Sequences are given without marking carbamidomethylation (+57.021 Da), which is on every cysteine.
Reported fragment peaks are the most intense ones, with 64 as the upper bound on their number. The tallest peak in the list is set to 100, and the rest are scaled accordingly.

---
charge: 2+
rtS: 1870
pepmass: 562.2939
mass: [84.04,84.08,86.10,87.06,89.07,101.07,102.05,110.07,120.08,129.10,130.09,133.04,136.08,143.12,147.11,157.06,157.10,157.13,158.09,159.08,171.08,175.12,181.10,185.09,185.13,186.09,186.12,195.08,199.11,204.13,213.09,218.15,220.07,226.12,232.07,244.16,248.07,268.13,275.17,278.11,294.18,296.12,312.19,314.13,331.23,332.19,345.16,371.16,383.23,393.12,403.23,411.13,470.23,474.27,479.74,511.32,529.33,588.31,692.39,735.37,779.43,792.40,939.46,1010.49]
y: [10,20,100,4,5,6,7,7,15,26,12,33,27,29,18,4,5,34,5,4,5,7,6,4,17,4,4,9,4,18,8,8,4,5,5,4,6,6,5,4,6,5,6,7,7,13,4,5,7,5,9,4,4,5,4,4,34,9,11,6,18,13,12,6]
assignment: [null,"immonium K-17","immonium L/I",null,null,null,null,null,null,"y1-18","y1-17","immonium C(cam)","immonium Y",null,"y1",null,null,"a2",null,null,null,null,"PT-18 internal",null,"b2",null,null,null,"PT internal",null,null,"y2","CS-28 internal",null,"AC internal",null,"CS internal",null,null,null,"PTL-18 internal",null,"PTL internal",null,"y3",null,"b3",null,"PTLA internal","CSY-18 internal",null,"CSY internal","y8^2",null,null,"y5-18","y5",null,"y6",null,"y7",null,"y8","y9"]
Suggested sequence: LACSYPTLAK (almost certain)
Modifications: only the fixed ones
Error: -1.0 ppm
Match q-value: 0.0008
Source protein: Pyruvate kinase (PK4, Q2TSW7)
Taxon: Phaeodactylum tricornutum
Neutral mass: 1122.573 Da

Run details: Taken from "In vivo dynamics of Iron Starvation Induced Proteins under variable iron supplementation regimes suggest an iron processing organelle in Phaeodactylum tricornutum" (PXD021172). Sample from Phaeodactylum tricornutum. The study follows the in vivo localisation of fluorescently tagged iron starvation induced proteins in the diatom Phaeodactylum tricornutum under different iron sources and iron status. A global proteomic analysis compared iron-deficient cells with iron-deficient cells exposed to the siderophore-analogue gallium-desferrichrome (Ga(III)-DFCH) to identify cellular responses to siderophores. Sample conditions: material: cells. The protein sample was treated with trypsin for digestion. Spectrometer: Q Exactive Plus.